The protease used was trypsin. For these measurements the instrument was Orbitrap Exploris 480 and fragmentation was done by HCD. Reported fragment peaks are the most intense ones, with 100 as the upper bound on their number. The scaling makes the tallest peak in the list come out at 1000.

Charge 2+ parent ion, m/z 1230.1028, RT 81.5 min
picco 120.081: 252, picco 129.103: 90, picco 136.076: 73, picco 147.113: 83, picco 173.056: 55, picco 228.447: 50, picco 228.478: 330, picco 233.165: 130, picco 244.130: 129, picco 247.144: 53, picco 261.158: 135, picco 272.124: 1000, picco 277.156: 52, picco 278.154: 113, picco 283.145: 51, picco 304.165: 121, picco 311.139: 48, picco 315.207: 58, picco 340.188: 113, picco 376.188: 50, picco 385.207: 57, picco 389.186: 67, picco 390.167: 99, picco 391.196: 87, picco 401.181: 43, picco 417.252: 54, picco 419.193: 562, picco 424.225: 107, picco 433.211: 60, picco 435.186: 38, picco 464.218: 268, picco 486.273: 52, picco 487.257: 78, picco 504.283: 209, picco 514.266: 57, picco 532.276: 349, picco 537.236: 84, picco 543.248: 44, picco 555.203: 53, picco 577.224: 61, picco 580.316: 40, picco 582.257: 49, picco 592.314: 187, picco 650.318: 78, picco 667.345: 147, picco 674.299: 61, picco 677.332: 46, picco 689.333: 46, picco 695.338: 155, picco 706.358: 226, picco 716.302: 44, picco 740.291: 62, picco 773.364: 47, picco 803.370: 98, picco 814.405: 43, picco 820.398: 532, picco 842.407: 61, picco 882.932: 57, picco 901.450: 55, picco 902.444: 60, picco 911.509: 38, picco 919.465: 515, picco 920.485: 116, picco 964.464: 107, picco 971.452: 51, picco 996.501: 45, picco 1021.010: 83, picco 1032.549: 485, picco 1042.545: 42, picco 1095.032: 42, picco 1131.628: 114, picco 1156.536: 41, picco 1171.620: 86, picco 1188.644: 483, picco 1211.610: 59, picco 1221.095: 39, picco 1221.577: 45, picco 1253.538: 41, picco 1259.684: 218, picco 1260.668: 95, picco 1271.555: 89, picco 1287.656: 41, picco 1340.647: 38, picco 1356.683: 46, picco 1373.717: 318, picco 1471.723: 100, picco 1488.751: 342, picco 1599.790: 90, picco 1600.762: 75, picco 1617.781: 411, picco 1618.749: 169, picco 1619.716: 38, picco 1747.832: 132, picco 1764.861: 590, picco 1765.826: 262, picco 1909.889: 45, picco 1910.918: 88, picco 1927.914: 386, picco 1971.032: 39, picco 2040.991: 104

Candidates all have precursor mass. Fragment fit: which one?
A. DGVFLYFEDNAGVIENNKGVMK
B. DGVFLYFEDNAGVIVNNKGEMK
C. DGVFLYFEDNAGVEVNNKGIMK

DGVFLYFEDNAGVIVNNKGEMK, labeled B. Counting the matched b and y ions gives 24 for A, 28 for B and 23 for C.

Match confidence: 0.99
Assigned peaks: b3 at 272.124; y16 at 1764.861; b4 at 419.193; y7 at 820.398; y8 at 919.465; y9 at 1032.549; y11 at 1188.644; y15 at 1617.781; y17 at 1927.914; b5 at 532.276; y14 at 1488.751; y13 at 1373.717; y4 at 464.218; imm. F at 120.081; y6 at 706.358; y12 at 1259.684; a5 at 504.283; y5 at 592.314; b6 at 695.338; a6 at 667.345; internal FL at 261.158; y16-NH3 at 1747.832; internal FL-CO at 233.165; a3 at 244.130; internal GVF at 304.165; y10 at 1131.628; y2 at 278.154; internal FLY at 424.225; y17++ at 964.464; y18 at 2040.991; y14-NH3 at 1471.723; y3-NH3 at 390.167; y7-NH3 at 803.370; y15-H2O at 1599.790; y1-H2O at 129.103; b11 at 1271.555; y17-NH3 at 1910.918; a4 at 391.196; y11-NH3 at 1171.620; y1 at 147.113; y18++ at 1021.010; y15-NH3 at 1600.762; imm. Y at 136.076; y3-H2O at 389.186; b7 at 842.407; y8-NH3 at 902.444; y16++ at 882.932; b5-H2O at 514.266; b2 at 173.056; y8-H2O at 901.450; internal GVFL at 417.252; internal VF at 247.144; internal LY at 277.156; b8 at 971.452; internal YF-CO at 283.145; internal YF at 311.139; y13-NH3 at 1356.683; y6-NH3 at 689.333; b6-H2O at 677.332; prec-NH3++ at 1221.577; y17-H2O at 1909.889; b4-H2O at 401.181; b11-H2O at 1253.538; prec-H2O++ at 1221.095